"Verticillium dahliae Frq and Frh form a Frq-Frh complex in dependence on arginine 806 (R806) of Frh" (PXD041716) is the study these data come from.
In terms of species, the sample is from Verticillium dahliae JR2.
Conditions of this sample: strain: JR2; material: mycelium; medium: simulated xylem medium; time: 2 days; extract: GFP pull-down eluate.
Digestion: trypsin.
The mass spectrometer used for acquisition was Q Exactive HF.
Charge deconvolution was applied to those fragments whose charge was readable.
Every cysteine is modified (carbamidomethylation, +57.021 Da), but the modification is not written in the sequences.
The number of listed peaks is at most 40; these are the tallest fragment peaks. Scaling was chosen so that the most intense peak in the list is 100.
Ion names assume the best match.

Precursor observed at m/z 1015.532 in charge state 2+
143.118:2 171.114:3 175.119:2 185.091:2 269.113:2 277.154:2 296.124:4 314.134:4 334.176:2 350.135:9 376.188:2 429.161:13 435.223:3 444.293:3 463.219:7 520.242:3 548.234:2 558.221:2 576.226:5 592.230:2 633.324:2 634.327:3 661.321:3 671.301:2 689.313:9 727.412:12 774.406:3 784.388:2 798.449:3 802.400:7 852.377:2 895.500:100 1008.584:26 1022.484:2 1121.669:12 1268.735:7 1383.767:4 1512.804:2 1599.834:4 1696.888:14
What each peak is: y1 +R = 175.119 | y4 +GVL = 444.293 | y7 +PGE = 727.412 | y8 +A = 798.449 | y9 +P = 895.500 | y10 +L = 1008.584 | y11 +L = 1121.669 | y12 +F = 1268.735 | y13 +D = 1383.767 | y14 +E = 1512.804 | y15 +S = 1599.834 | y16 +P = 1696.888 | b2 +AV = 171.114 | b3 +Y = 334.176 | b9 = 1022.484 | a2 = 143.118 | int(PS) = 185.091 | int(PSE-H2O) = 296.124 | int(PSE) = 314.134 | int(DFL) = 376.188 | int(PSED) = 429.161 | int(PSEDF) = 576.226 | int(PSEDFL) = 689.313
Rank 1: AVYPSEDFLLPAPGEGVLR
Probability: 0.99
Modifications: none
Chemical formula: C94H144N22O28
Calculated mass: 2029.0520 Da
Matched intensity: 81%
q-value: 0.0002
Species: Verticillium dahliae
Neutral mass: 2029.049 Da
Order not fixed by the main ion series: A1-V2, P13-E15, G16-L18